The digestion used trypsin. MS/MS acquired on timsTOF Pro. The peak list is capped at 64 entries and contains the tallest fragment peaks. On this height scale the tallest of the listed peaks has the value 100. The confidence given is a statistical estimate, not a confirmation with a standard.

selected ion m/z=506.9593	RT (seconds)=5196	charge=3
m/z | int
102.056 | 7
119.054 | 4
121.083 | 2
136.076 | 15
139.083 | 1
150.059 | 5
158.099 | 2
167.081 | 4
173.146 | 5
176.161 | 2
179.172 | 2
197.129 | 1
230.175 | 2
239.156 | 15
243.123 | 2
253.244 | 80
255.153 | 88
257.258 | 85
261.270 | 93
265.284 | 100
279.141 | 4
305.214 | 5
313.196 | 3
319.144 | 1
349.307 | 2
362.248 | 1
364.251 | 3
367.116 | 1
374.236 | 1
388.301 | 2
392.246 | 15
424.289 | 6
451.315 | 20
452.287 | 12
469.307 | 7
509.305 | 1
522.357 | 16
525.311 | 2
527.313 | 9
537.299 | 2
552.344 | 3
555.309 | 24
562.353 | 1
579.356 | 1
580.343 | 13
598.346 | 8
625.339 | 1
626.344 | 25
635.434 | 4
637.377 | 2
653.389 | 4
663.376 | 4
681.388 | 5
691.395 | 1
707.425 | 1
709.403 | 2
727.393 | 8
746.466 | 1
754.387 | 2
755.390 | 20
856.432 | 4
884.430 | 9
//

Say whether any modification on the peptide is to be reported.
Yes. To report: a TMTpro tag on the N-terminus and a TMTpro tag on K8.

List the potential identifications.
(tmtpro)-SYAEELAK(tmtpro)
Confidence: 99%

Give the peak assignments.
451.32,y1
522.36,y2
635.43,y3
392.25,b1
555.31,b2
626.34,b3
755.39,b4
884.43,b5
746.47,y4-H2O
374.24,y4-NH3(2+)
537.30,b2-H2O
364.25,a1
527.31,a2
598.35,a3
727.39,a4
856.43,a5
102.06,immonium E
136.08,immonium Y
305.21,tag ion

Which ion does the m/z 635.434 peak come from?
The peak at m/z 635.434 comes from y3, that is, the last 3 residues (LAK), charge 1+.

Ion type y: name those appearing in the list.
y1, y2 and y3.

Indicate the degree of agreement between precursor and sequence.
We calculate m/z 506.9602, so the error is -1.7 ppm.